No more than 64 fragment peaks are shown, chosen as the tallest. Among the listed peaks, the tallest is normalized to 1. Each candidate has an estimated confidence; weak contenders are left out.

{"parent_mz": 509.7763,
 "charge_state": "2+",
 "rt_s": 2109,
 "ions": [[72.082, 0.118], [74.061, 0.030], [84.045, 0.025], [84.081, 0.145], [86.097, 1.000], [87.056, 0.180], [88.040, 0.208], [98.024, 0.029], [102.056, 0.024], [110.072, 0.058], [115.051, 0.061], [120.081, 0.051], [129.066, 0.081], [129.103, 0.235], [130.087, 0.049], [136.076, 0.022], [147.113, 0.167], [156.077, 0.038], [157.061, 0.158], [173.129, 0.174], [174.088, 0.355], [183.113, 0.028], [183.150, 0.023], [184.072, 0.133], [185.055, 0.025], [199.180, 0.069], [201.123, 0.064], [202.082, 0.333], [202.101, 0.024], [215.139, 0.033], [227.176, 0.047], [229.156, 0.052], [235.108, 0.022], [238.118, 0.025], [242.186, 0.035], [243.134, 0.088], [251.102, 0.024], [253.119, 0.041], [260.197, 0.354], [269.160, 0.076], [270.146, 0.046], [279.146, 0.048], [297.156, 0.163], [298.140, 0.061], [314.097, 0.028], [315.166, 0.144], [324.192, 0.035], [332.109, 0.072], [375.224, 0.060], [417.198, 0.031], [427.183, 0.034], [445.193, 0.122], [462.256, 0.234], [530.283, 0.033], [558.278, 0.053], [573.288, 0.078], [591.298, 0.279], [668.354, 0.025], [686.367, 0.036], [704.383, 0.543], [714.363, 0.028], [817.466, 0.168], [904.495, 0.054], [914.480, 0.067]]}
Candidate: NSIIESDLK
Estimated confidence: 50%
Also possible: NSLIESDLK (prob. 50%)
I/L variants: identical fragment masses.
Annotation (top candidate): immonium L/I (86.097), y6 (704.383), a2 (174.088), y2 (260.197), b2 (202.082), y5 (591.298), y1-18 (129.103), y4 (462.256), immonium D (88.040), a1 (87.056), SI-28 internal (173.129), y7 (817.466), y1 (147.113), b3-18 (297.156), immonium K-17 (84.081), b3 (315.166), b2-18 (184.072), IESD internal (445.193), IE internal (243.134), y5-18 (573.288), ESD internal (332.109), II-28 internal (199.180), SI internal (201.123), b3-17 (298.140), y3 (375.224), y8 (904.495), y1-17 (130.087), II internal (227.176), y6-18 (686.367), y2-18 (242.186), IE-28 internal (215.139), ESD-18 internal (314.097), SI-18 internal (183.113), immonium E-18 (84.045), b2-17 (185.055), immonium E (102.056)

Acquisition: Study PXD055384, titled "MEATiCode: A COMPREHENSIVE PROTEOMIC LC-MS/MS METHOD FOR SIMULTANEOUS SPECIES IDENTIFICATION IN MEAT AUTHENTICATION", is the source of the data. The sample: extract: ammonium bicarbonate protein extract, tryptic digest. enzyme=trypsin. Spectra were acquired by HCD fragmentation; the instrument was Q Exactive.